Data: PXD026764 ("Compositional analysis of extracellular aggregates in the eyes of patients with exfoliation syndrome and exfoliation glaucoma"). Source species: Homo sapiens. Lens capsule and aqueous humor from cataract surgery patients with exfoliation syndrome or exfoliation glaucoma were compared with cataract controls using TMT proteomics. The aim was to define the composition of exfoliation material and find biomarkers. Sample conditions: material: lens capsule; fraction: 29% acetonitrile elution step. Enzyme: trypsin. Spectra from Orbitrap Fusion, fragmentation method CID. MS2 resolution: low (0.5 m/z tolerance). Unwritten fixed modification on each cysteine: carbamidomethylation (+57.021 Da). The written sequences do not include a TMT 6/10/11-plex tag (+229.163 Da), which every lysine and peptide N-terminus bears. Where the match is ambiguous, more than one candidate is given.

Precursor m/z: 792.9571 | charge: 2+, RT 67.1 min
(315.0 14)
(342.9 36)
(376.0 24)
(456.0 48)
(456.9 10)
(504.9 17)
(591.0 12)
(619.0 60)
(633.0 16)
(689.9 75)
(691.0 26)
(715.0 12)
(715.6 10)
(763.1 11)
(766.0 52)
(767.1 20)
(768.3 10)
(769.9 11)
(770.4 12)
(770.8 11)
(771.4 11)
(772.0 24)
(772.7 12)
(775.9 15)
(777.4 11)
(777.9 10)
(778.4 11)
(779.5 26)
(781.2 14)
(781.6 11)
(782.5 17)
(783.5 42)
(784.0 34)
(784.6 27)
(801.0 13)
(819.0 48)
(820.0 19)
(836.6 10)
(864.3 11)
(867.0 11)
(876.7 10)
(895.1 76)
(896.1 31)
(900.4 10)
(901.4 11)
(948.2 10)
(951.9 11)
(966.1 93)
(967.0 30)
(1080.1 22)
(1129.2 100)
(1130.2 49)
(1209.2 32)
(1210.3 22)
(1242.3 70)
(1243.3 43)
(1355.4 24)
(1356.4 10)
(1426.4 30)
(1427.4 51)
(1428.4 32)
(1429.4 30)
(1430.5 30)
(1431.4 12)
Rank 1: LLYFEGQEK - 99%
Mods: only the fixed ones | Elemental formula: C69[13C]8H119N13[15N]2O20 | Matched intensity: 64% | Bonds covered: 8 of 8 | Organism: Homo sapiens | Neutral mass: 1583.900 Da | Residues whose order the peaks leave open: none
Peak annotations: a1 315.0; b1 342.9; y1 376.0; b2 456.0; b2 M+1 456.9; y2 504.9; a3 591.0; b3 619.0; y3 633.0; y4 689.9; y4 M+1 691.0; b4 766.0; b4 M+1 767.1; p-H2O++ 783.5; y5 819.0; y5 M+1 820.0; b5 895.1; b5 M+1 896.1; y6 966.1; y6 M+1 967.0; b7 1080.1; y7 1129.2; y7 M+1 1130.2; b8 1209.2; b8 M+1 1210.3; y8 1242.3; y8 M+1 1243.3